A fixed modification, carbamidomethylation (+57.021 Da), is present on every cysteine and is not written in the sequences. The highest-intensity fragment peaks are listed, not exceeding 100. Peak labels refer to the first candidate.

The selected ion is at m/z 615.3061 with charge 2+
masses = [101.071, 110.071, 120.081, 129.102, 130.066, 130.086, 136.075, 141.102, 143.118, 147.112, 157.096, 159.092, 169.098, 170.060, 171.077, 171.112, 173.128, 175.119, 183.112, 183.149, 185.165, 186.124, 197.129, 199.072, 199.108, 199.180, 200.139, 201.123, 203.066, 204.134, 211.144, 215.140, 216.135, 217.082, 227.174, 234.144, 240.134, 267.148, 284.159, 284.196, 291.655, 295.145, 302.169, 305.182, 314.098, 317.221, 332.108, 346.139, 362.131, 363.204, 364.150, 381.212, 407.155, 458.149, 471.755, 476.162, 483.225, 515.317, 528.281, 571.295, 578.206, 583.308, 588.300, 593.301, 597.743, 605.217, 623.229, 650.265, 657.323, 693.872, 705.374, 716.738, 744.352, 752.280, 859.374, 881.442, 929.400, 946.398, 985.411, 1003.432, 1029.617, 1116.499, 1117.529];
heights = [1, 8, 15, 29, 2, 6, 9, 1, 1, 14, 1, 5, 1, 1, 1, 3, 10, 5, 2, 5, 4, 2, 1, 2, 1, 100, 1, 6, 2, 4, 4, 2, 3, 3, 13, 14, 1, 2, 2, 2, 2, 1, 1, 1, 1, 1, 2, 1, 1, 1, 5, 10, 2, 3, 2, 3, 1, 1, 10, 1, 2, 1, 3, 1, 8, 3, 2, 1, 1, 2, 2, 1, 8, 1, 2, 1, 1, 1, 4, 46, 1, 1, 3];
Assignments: y1 (147.112); y2 (234.144); y3 (381.212); y4 (528.281); y5 (657.323); y6 (744.352); y7 (859.374); y9 (1003.432); b2 (227.174); b3 (284.196); y1-H2O (129.102); y1-NH3 (130.086); y2-H2O (216.135); y3-H2O (363.204); a2 (199.180); int IG-CO (143.118); int IG (171.112); int SE-H2O (199.072); int SD (203.066); int SE (217.082); int FF-CO (267.148); int FF (295.145); int DSE-H2O (314.098); int DSE (332.108); int SEF-H2O (346.139); int SEF (364.150); immonium F (120.081)
Best candidate: IIGSDSEFFSK, 99%
Mods: none
Mass error: +0.1 ppm
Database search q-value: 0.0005
Observed mass: 1228.598 Da

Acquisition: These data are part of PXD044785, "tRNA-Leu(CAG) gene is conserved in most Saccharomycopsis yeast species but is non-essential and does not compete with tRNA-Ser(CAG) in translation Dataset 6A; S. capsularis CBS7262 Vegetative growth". Sample origin: Saccharomycopsis capsularis. Recorded for this sample: strain: CBS7262; material: cells; time: vegetative growth, 3 days; medium: YPD agar. The digest was prepared with trypsin. Acquisition instrument: Q Exactive. Fragments with a clear isotope pattern were recalculated as singly charged ions.